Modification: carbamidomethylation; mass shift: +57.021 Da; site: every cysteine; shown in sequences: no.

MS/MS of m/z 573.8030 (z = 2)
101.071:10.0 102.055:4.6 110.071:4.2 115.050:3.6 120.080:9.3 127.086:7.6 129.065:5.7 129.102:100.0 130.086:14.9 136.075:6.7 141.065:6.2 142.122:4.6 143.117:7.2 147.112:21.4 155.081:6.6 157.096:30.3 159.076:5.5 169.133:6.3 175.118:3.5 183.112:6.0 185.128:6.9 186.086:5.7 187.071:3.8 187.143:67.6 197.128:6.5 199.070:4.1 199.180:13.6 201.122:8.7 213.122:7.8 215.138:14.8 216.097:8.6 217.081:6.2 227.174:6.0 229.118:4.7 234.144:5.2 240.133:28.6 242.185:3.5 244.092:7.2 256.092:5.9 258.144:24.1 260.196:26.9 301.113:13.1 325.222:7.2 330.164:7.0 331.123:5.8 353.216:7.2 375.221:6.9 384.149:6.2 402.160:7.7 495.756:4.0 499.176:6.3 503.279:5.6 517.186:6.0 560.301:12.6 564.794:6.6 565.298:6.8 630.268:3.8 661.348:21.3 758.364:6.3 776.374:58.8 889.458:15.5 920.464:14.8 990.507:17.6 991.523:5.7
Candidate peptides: {"GVTIDTGGADLK": "very high"}
Molecular formula: C48H83N13O19 | Theoretical neutral mass: 1145.5928 Da | Intensity explained: 79% | Bond coverage: 9 of 11 | Protein: Cytosol aminopeptidase domain-containing protein (Bma-lap-2, A0A4E9FSX9) | Position in protein: 254-265 | Protein's organism: Brugia malayi | Stretches of unproven order: G1-V2, G8-A9
Ion assignments:
101.071  int(GA-28)
115.050  int(GG)
129.065  int(GA)
129.102  a2
130.086  y1-17
141.065  int(TG-18)
147.112  y1
157.096  b2
159.076  int(TG)
183.112  int(VT-18)
186.086  int(GGA)
187.071  int(AD)
187.143  int(TI-28)
197.128  int(TI-18)
199.070  int(DT-18)
201.122  int(VT)
215.138  int(TI)
216.097  int(TGG)
217.081  int(DT)
229.118  int(ID)
240.133  b3-18
242.185  y2-18
244.092  int(GAD)
258.144  b3
260.196  y2
301.113  int(GGAD)
330.164  int(TID)
331.123  int(DTGG)
353.216  b4-18
375.221  y3
495.756  y10(2+)
503.279  y5
560.301  y6
564.794  prec-18(2+)
565.298  prec-18(2+) M+1
661.348  y7
758.364  y8-18
776.374  y8
889.458  y9
990.507  y10

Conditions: The sample was taken from Brugia malayi. Conditions of this sample: material: microfilariae; time: microfilariae; treatment: PNGase F deglycosylation in 18O water; extract: total tryptic peptides (no enrichment). The peptides come from proteins digested with trypsin. Setup: Q Exactive, HCD.